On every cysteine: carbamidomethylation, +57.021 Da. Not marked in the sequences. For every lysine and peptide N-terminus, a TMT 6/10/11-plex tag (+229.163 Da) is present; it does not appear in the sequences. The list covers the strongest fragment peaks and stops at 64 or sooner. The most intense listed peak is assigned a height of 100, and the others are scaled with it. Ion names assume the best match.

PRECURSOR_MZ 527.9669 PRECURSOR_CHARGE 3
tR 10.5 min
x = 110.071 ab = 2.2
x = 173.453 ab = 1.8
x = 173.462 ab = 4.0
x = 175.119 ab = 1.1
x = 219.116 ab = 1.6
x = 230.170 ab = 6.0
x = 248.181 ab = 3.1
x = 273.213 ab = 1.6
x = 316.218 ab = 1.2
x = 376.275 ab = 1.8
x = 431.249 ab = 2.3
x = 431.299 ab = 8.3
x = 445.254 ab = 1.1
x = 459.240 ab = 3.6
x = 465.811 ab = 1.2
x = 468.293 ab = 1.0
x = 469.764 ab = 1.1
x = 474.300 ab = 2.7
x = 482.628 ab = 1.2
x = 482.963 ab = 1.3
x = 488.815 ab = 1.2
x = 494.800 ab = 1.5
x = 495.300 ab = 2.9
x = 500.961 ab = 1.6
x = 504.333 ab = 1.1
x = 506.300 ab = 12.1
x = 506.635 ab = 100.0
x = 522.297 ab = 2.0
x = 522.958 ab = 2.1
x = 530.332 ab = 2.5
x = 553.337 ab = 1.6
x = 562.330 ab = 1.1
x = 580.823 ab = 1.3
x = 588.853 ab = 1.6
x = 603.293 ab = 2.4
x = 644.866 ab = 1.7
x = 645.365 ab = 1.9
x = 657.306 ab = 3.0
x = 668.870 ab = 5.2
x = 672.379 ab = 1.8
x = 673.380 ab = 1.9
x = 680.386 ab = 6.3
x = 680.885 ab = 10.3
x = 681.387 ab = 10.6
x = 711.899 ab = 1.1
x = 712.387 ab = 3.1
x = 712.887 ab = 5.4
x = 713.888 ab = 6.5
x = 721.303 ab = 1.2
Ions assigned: 230.170 intact tag, 316.218 a1, 376.275 y1, 431.249 a2, 431.299 y3++, 459.240 b2, 488.815 y4++, 504.333 y2, 506.635 precursor-CH4SO+++, 522.297 precursor-NH3+++, 530.332 y5-CH4SO++, 562.330 y5++, 657.306 b4-CH4SO, 721.303 b4
Sequence: NDM[+15.9949]DKQK (high, 90%)
Monoisotopic mass: 1580.8801 Da
Explained intensity: 56%
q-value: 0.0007
From protein: Tripeptidyl-peptidase 2 (TPP2, P29144)
Location: 1111-1117
Organism: Homo sapiens
Observed mass: 1580.879 Da
Order taken from the database: N1-D2

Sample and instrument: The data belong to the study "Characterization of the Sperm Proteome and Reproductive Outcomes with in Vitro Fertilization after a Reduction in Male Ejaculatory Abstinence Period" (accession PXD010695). The sample was sourced from Homo sapiens. Experimental condition: material: sperm from semen; clinical group: normal. Cleaved with trypsin. The mass spectrometer used was Orbitrap Fusion, with HCD as the fragmentation method.